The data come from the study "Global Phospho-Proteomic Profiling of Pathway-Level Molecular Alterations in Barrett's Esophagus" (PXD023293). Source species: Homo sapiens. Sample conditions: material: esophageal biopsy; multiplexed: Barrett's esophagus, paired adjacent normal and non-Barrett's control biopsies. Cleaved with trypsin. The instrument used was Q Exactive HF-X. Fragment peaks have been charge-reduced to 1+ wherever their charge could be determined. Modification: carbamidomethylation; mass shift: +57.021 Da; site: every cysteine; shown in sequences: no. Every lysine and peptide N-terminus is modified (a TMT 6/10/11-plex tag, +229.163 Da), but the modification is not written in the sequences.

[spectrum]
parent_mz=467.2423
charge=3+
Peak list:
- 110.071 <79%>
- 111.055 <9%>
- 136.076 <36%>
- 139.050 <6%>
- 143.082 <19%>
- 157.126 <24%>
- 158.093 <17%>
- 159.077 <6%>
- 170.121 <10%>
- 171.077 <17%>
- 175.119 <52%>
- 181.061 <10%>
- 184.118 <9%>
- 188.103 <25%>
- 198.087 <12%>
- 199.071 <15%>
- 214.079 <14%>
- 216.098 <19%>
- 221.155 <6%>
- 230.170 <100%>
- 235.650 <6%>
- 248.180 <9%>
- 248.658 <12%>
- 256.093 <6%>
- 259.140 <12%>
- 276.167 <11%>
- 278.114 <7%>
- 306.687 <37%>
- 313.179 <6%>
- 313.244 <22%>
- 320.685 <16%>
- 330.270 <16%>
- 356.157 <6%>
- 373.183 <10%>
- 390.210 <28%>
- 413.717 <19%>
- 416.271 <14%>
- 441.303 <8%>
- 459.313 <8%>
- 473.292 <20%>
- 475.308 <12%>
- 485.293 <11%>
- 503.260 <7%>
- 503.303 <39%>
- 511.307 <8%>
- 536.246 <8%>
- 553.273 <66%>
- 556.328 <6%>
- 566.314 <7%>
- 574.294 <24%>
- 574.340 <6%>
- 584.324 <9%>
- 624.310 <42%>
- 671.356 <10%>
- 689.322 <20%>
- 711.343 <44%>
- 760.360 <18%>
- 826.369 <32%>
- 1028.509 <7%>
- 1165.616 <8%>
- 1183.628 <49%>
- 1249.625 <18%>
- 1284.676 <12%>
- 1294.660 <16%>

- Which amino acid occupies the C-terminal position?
  R, that is, arginine.

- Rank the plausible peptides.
  VSSHAN[Deamidated]AAQER (99%)

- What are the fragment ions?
  175.119 y1, 503.260 y4, 574.294 y5, 689.322 y6, 760.360 y7, 536.246 y10++, 416.271 b2, 503.303 b3, 320.685 b4++, 413.717 b6++, 158.093 y1-NH3, 485.293 b3-H2O, 475.308 a3, 110.071 imm H, 230.170 whole tag

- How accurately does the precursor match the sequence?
  Computed m/z 467.2424, giving -0.3 ppm error.

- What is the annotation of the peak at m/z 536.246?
  mz=536.246; ion=y10++; description=the last 10 residues (SSHANAAQER), charge 2+

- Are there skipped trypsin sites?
  Missed sites: 0.